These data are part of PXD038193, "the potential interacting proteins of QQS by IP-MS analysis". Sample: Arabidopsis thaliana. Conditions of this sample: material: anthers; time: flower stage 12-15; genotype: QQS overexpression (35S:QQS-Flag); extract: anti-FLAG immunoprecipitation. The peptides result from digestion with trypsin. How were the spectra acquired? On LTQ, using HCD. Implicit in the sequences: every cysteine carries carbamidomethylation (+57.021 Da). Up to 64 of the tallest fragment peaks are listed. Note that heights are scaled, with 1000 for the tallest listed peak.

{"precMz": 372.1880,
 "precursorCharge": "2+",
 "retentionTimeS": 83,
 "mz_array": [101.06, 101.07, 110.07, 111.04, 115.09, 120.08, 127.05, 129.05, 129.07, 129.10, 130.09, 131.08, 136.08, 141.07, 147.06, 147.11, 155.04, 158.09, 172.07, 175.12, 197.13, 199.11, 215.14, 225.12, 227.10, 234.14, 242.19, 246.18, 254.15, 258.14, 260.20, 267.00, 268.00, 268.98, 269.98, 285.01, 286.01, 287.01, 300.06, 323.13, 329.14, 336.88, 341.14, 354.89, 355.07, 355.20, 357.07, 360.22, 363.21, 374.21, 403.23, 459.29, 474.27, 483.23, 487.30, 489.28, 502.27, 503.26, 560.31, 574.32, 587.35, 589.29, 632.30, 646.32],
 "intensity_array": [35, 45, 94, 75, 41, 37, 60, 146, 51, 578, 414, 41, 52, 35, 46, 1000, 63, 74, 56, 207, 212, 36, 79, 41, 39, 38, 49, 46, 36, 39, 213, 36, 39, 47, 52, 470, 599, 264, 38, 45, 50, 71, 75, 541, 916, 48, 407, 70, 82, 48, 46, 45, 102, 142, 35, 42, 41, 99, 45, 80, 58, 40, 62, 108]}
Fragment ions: none made
Ranked matches: unknown